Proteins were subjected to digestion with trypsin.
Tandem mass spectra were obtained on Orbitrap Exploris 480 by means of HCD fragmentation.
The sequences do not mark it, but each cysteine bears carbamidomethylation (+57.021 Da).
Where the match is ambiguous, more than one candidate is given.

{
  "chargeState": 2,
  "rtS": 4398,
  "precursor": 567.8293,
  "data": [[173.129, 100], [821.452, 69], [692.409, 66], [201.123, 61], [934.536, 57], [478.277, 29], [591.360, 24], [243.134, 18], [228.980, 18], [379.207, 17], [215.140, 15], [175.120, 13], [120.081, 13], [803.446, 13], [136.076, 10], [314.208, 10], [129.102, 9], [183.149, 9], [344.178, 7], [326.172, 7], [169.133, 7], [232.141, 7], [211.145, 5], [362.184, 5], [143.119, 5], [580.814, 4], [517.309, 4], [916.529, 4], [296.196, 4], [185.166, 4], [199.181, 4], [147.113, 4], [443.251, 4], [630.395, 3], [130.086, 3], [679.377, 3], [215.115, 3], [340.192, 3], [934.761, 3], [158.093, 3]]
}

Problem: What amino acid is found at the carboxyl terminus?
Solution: Arginine [R].

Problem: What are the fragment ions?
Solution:
- y1 +R, 175.120
- y2 +G, 232.141
- y3 +F, 379.207
- y4 +V, 478.277
- y5 +L, 591.360
- y6 +T, 692.409
- y7 +E, 821.452
- y8 +L, 934.536
- b2 +SL, 201.123
- b3 +L, 314.208
- b4 +E, 443.251
- y1-NH3, 158.093
- y2-NH3, 215.115
- y3-NH3, 362.184
- y7-H2O, 803.446
- y8-H2O, 916.529
- b3-H2O, 296.196
- a2, 173.129
- int(TL), 215.140
- int(LE), 243.134
- immonium F, 120.081

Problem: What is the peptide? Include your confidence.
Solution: {"SLLETLVFGR": "high, 99%"}